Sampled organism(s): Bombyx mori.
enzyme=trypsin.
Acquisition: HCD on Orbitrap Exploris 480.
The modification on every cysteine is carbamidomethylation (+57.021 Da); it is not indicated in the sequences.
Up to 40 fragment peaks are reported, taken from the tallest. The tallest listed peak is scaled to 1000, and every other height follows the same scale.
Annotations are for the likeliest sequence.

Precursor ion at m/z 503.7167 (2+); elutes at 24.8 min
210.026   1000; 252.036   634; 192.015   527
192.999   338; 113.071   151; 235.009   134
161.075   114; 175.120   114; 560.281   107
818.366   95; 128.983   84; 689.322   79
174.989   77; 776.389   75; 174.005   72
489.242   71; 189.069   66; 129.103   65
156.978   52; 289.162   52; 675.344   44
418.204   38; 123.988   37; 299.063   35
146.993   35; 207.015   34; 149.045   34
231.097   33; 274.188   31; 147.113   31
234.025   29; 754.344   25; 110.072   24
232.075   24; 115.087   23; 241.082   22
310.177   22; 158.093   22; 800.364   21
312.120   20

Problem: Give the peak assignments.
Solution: a2 at 161.075; y1 at 175.120; y5 at 560.281; y7 at 818.366; y6 at 689.322; y4 at 489.242; b2 at 189.069; y2 at 289.162; y3 at 418.204; y1-NH3 at 158.093

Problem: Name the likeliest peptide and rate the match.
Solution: GMEEAAENR - 99%

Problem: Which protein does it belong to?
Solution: Vinculin (A0A8R2M8N6), residues 221 to 229.

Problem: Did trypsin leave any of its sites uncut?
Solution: None.

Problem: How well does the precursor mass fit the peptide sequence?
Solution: We calculate m/z 503.7166, so the error is +0.3 ppm.

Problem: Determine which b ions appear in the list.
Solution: b2.